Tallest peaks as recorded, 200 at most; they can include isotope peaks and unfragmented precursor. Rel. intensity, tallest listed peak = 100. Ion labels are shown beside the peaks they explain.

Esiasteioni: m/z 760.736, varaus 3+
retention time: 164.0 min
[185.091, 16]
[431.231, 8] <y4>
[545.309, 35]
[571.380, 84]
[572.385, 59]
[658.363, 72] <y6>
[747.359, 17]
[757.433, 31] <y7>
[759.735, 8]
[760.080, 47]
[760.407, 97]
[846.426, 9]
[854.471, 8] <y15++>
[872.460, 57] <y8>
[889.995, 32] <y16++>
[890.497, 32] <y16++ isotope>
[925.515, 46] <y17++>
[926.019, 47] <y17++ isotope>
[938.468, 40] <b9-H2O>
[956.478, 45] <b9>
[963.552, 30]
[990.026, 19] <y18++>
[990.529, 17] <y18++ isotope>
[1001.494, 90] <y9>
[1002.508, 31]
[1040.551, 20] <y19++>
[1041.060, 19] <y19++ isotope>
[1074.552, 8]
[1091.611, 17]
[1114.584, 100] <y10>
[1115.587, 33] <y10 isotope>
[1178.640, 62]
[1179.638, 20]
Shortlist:
* EATEAAIRNPLLEDVNLQGAR (high, 99%)
PTMs: none
Elemental formula: C96H162N30O34
Calculated mass: 2279.1870 Da
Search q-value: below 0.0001
From protein: Cell division protein FtsZ (ftsZ, Q59692)
Protein's organism: Pseudomonas putida
Order not fixed by the main ion series: E1-A2, I7-N9, P10-L11, N16-L17, Q18-R21

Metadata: The sample material stems from Pseudomonas putida KT2440. Sample details: strain: PaW85 (KT2440 isogenic); material: whole cells; genotype: wild type; medium: M9 glucose + casamino acids; time: mid-log phase. Proteolytic enzyme: trypsin. Acquisition instrument: LTQ Orbitrap XL.